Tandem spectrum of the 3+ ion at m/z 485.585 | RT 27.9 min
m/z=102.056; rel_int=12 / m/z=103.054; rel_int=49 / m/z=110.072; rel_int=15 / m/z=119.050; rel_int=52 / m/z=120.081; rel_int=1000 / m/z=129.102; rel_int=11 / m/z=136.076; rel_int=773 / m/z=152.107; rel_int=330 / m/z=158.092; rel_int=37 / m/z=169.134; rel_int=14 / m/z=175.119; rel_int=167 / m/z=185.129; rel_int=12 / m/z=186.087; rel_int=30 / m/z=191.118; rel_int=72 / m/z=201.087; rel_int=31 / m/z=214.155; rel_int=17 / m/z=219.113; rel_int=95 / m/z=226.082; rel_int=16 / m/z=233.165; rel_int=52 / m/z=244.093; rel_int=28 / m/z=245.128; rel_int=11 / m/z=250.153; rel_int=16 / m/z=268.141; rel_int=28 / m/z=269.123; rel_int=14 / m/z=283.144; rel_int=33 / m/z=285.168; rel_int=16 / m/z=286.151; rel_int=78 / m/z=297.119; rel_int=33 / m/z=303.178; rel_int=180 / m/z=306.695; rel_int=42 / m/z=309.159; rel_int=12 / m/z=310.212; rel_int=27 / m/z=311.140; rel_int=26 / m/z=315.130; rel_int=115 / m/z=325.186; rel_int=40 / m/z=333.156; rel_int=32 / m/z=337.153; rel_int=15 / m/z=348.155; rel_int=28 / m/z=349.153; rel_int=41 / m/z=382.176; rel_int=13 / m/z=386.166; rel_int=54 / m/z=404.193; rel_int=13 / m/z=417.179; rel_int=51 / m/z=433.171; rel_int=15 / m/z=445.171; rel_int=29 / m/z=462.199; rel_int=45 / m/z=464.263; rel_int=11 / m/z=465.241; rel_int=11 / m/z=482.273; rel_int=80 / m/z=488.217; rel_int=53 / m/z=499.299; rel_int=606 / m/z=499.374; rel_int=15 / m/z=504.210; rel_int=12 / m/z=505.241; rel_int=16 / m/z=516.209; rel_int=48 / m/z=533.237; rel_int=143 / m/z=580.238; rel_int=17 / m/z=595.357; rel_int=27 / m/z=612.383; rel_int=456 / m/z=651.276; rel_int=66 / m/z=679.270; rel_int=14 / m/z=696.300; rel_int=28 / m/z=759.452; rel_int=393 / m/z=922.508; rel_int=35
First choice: FAENAYFIK(cr)QR
P(correct): 99%
Alternatives: none
Modifications: crotonylation on K9
Calculated mass: 1453.7354 Da
Explained intensity: 84%
Species: Escherichia coli
Neutral mass: 1453.733 Da
Peak annotations: 102.056 -> imm. E, 120.081 -> imm. F, 136.076 -> imm. Y, 158.092 -> y(1)-NH3, 175.119 -> y(1), 186.087 -> internal NA, 191.118 -> a(2), 201.087 -> internal AE, 219.113 -> b(2), 226.082 -> internal EN-H2O, 244.093 -> internal EN, 250.153 -> y(3)++, 283.144 -> internal YF-CO, 285.168 -> y(2)-H2O, 286.151 -> y(2)-NH3, 297.119 -> internal AEN-H2O, 303.178 -> y(2), 306.695 -> y(4)++, 310.212 -> internal IK(cr), 311.140 -> internal YF, 315.130 -> internal AEN, 325.186 -> internal K(cr)Q, 348.155 -> b(3), 349.153 -> internal NAY, 382.176 -> internal AYF, 386.166 -> internal AENA, 445.171 -> b(4)-NH3, 462.199 -> b(4), 482.273 -> y(3)-NH3, 499.299 -> y(3), 505.241 -> a(5), 516.209 -> b(5)-NH3, 533.237 -> b(5), 595.357 -> y(4)-NH3, 612.383 -> y(4), 679.270 -> b(6)-NH3, 696.300 -> b(6), 759.452 -> y(5), 922.508 -> y(6)

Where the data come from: The analysed material came from Escherichia coli. Conditions of this sample: material: whole-cell protein; genotype: wild type; extract: crotonyl-lysine peptide enrichment. The proteins had been digested by trypsin. Fragmentation was carried out by HCD, with Q Exactive as the instrument.